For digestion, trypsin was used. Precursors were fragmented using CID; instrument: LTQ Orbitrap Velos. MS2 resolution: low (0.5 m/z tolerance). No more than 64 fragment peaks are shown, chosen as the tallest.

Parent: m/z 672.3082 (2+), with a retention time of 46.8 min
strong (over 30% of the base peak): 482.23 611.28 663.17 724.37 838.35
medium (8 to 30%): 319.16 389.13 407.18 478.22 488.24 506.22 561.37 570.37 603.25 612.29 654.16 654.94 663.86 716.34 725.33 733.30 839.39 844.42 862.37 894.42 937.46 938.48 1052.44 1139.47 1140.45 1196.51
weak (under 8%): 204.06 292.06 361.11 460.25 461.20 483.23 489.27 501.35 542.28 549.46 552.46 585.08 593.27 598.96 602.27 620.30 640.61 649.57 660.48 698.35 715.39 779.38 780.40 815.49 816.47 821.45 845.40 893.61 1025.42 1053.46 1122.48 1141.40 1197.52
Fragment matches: y7 838.35 | y5 611.28 | parent-H2O^2+ 663.17 | y4 482.23 | y6 724.37 | y8 937.46 | y10-H2O^2+ 561.37 | y7 iso1 839.39 | y10 1139.47 | y9 1052.44 | b5 506.22 | b4 407.18 | b7 733.30 | y11 1196.51 | b5-H2O 488.24 | y6 iso1 725.33 | b7-NH3 716.34 | a5 478.22 | y8 iso1 938.48 | b6-NH3 603.25 | b4-H2O 389.13 | y3 319.16 | y5 iso1 612.29 | b8 862.37 | b8-H2O 844.42 | y10^2+ 570.37 | b6 620.30 | y5-H2O 593.27 | b7-H2O 715.39 | y8-H2O^2+ 460.25 | y4 iso1 483.23 | y9 iso1 1053.46 | b11 1197.52 | b9 1025.42 | b3 292.06 | y11^2+ 598.96 | y2 204.06 | b5-H2O iso1 489.27 | b6-H2O 602.27
Best match: FGSDVNLEYN(deam)GK
Probability: 0.99
PTMs: deamidation on N10; Calculated mass: 1342.6041 Da; Share of listed intensity explained: 78%; Bonds covered: 11 of 11; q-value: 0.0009; Neutral mass: 1342.602 Da; Order taken from the database: none